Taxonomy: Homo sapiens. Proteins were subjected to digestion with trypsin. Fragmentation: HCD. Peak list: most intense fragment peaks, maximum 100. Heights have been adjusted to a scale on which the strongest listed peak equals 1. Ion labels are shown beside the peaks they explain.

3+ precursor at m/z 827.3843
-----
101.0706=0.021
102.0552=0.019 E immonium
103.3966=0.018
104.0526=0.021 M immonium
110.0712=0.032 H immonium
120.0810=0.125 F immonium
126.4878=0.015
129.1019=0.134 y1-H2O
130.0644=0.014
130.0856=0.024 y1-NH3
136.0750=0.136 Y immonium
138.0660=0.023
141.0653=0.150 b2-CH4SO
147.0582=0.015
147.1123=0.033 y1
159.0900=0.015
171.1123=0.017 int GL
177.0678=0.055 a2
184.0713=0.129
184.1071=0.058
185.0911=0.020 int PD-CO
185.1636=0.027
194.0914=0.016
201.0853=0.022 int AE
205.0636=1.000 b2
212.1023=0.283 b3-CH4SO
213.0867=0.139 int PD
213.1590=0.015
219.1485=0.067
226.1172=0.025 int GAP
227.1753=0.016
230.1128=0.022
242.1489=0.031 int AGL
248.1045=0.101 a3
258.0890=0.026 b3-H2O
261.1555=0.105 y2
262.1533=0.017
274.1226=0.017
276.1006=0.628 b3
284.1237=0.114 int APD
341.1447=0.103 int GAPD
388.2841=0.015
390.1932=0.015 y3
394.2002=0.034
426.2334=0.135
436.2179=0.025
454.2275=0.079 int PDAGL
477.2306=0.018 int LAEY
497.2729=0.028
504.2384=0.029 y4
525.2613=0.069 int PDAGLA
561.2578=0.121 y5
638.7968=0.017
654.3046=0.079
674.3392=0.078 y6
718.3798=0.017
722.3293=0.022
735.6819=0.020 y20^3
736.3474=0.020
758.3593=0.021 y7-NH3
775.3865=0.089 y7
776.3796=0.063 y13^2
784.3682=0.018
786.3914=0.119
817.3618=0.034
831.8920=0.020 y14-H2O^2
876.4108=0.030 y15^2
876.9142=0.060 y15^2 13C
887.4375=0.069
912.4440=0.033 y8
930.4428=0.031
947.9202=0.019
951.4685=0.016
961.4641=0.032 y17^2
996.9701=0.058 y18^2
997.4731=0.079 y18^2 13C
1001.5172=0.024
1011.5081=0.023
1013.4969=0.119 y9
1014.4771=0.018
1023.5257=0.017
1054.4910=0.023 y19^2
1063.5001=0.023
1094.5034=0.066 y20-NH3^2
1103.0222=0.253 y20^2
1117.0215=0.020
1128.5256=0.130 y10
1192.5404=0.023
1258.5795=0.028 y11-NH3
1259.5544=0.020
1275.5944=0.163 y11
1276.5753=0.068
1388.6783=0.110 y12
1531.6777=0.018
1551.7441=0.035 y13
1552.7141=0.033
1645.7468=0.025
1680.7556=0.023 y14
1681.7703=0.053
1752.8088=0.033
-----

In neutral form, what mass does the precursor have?
2479.131 Da, obtained as 3 × (m/z − 1.00728).

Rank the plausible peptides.
M[Oxidation]GAPDAGLAEYLFDTHTLGNENK, 0.99